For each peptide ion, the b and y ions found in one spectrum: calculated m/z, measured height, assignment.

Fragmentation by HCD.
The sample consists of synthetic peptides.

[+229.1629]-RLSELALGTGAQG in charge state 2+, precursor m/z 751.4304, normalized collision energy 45
204.098 : 2307 = y2, 275.135 : 220 = y3, 386.271 : 3407 = b1, 450.279 : 10000 = b6(2+), 499.355 : 440 = b2
506.821 : 2857 = b7(2+), 535.332 : 3847 = b8(2+), 585.856 : 440 = b9(2+), 586.387 : 989 = b3, 614.367 : 549 = b10(2+)
715.430 : 7580 = b4, 828.514 : 4724 = b5, 899.551 : 5933 = b6, 1012.635 : 769 = b7, 1069.657 : 1098 = b8
1170.704 : 110 = b9, 1227.726 : 440 = b10

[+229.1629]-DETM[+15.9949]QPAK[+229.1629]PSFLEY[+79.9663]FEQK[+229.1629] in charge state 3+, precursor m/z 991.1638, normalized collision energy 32
345.197 : 1600 = b1, 376.276 : 3701 = y1, 474.240 : 1700 = b2, 504.334 : 2300 = y2, 575.287 : 800 = b3
633.377 : 1100 = y3, 688.368 : 10000 = b8(2+), 722.323 : 1000 = b4, 780.445 : 1300 = y4, 798.881 : 1300 = y10(2+)
850.381 : 2100 = b5, 853.945 : 1899 = b11(2+), 910.487 : 1400 = b12(2+), 975.008 : 1000 = b13(2+), 977.510 : 1100 = y11(2+)
1023.475 : 1200 = y5, 1061.555 : 3401 = y13(2+), 1152.518 : 1100 = y6, 1234.578 : 900 = b16(2+), 1265.602 : 1200 = y7
1412.670 : 600 = y8, 1596.755 : 3301 = y10

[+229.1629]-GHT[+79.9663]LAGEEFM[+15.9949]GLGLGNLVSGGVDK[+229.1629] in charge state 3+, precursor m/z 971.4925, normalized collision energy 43
287.192 : 1300 = b1, 303.136 : 400 = b3(2+), 359.678 : 800 = b4(2+), 376.276 : 10000 = y1, 395.197 : 1000 = b5(2+)
423.707 : 700 = b6(2+), 424.251 : 2400 = b2, 488.229 : 1801 = b7(2+), 491.303 : 2200 = y2, 552.750 : 3000 = b8(2+)
590.371 : 600 = y3, 626.284 : 1000 = b9(2+), 647.393 : 700 = y4, 699.802 : 500 = b10(2+), 704.414 : 2100 = y5
728.312 : 300 = b11(2+), 789.386 : 1000 = b5, 791.446 : 4099 = y6, 846.407 : 300 = b6, 890.514 : 1500 = y7
975.450 : 400 = b7, 1003.599 : 300 = y8, 1104.492 : 400 = b8, 1174.663 : 500 = y10

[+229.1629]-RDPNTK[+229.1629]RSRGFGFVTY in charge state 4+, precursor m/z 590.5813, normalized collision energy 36
182.081 : 5098 = y1, 251.153 : 1899 = b2(2+), 283.129 : 3201 = y2, 356.701 : 100 = b4(2+), 386.271 : 800 = b1
501.298 : 8301 = b2, 516.295 : 200 = y11(3+), 611.020 : 700 = b12(3+), 620.342 : 10000 = y14(3+), 660.043 : 2700 = b13(3+)
693.065 : 1400 = b14(3+), 726.748 : 200 = b15(3+), 930.010 : 500 = y14(2+), 989.560 : 200 = b13(2+)

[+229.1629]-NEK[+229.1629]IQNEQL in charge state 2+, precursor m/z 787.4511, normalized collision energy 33
260.160 : 400 = y2, 344.213 : 800 = b1, 472.302 : 1400 = b4(2+), 473.256 : 1000 = b2, 503.246 : 200 = y4
536.332 : 2500 = b5(2+), 593.353 : 2900 = b6(2+), 631.305 : 200 = y5, 657.875 : 8198 = b7(2+), 721.904 : 10000 = b8(2+)
830.514 : 1000 = b3, 943.598 : 800 = b4, 1071.656 : 900 = b5, 1101.646 : 700 = y7, 1185.699 : 400 = b6
1230.689 : 400 = y8, 1314.742 : 500 = b7

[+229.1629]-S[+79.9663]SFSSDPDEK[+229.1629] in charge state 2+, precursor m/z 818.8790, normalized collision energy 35
376.276 : 2500 = y1, 397.169 : 1000 = b1, 505.318 : 5298 = y2, 620.345 : 700 = y3, 717.398 : 10000 = y4
832.425 : 400 = y5, 919.457 : 500 = y6, 920.360 : 1200 = b6, 1006.489 : 500 = y7, 1132.440 : 100 = b8
1153.557 : 300 = y8, 1240.589 : 300 = y9

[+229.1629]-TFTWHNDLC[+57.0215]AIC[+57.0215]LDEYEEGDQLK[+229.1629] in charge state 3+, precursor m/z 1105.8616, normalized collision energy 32
376.276 : 4299 = y1, 451.740 : 800 = b5(2+), 489.360 : 1801 = y2, 508.761 : 1600 = b6(2+), 566.275 : 7402 = b7(2+)
579.334 : 900 = b3, 617.418 : 2800 = y3, 622.817 : 4299 = b8(2+), 702.832 : 7402 = b9(2+), 732.445 : 900 = y4
738.351 : 10000 = b10(2+), 765.413 : 1200 = b4, 789.467 : 4399 = y5, 794.893 : 4600 = b11(2+), 874.908 : 1500 = b12(2+)
902.472 : 1400 = b5, 918.509 : 3899 = y6, 988.963 : 3799 = b14(2+), 1047.552 : 3201 = y7, 1053.485 : 1801 = b15(2+)
1131.542 : 900 = b7, 1210.615 : 2000 = y8, 1244.626 : 1100 = b8, 1339.658 : 1100 = y9, 1454.685 : 1500 = y10
1567.769 : 1100 = y11, 1727.800 : 900 = y12